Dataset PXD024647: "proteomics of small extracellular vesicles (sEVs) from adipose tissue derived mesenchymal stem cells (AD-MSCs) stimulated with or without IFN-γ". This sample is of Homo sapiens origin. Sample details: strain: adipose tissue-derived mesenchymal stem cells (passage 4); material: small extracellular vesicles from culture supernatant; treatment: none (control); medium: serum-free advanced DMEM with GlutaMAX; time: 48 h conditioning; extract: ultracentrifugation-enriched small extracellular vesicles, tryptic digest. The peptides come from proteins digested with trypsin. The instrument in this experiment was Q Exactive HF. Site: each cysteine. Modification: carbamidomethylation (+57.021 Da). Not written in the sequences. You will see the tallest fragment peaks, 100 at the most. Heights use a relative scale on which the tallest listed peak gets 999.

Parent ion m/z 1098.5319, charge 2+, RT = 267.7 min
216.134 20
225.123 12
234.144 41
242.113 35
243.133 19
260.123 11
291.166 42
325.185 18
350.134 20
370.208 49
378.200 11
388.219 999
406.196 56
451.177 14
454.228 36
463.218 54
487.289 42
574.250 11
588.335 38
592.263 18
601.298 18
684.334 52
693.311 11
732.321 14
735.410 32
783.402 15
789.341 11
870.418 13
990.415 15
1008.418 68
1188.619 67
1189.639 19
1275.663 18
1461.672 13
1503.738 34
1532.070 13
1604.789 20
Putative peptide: (+27.99)-ITYGETGGNSPVQEFTVPGSK [0.80] or IT(+27.99)YGETGGNSPVQEFTVPGSK [0.10]
From protein: Fibronectin (FN1, P02751) | Protein positions: 1571-1591 | Protein's organism: Homo sapiens
Fragment matches for the leading candidate:
- y2-H2O, 216.134
- b2-H2O, 225.123
- y2, 234.144
- int. PGS, 242.113
- b2, 243.133
- y3, 291.166
- int. PVQ, 325.185
- int. YGE, 350.134
- y4-H2O, 370.208
- a3, 378.200
- y4, 388.219
- b3, 406.196
- int. PVQE, 454.228
- b4, 463.218
- y5, 487.289
- b5-H2O, 574.250
- y6, 588.335
- b5, 592.263
- int. PVQEF, 601.298
- b6, 693.311
- b7-H2O, 732.321
- y7, 735.410
- b8-H2O, 789.341
- b10-H2O, 990.415
- b10, 1008.418
- y11, 1188.619
- y12, 1275.663
- y15, 1503.738
- y16, 1604.789